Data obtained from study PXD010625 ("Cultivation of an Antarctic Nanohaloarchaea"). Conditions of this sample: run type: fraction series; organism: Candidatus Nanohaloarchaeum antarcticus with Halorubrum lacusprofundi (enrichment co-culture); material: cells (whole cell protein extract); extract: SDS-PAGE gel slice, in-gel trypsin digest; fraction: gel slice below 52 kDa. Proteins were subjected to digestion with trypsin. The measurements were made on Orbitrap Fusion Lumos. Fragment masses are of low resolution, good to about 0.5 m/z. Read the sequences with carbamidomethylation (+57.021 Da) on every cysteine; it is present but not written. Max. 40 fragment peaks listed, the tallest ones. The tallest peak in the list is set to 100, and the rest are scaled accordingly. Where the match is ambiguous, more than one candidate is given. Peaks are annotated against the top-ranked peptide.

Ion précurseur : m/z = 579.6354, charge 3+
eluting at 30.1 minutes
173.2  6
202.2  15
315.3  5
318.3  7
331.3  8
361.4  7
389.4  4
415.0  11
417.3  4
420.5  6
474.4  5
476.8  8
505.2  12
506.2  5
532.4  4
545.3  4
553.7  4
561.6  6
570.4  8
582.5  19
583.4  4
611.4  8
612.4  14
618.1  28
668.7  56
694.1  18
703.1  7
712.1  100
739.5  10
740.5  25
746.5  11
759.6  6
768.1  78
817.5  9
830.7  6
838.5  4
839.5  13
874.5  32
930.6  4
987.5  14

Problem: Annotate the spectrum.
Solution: y2 = 331.3 | y4 = 545.3 | y7^2 = 415.0 | y9^2 = 553.7 | y10^2 = 582.5 | y11^2 = 618.1 | y12^2 = 668.7 | y13^2 = 712.1 | y14^2 = 768.1 | b2 = 202.2 | y6-H2O = 739.5 | y6-NH3 = 740.5 | y14-H2O^2 = 759.6

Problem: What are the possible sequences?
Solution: SNLSTAGYDAVLVDRR
Certainty: 0.99
Could also be: none in contention

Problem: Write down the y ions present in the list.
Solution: y2, y4, y7, y9, y10, y11, y12, y13 and y14.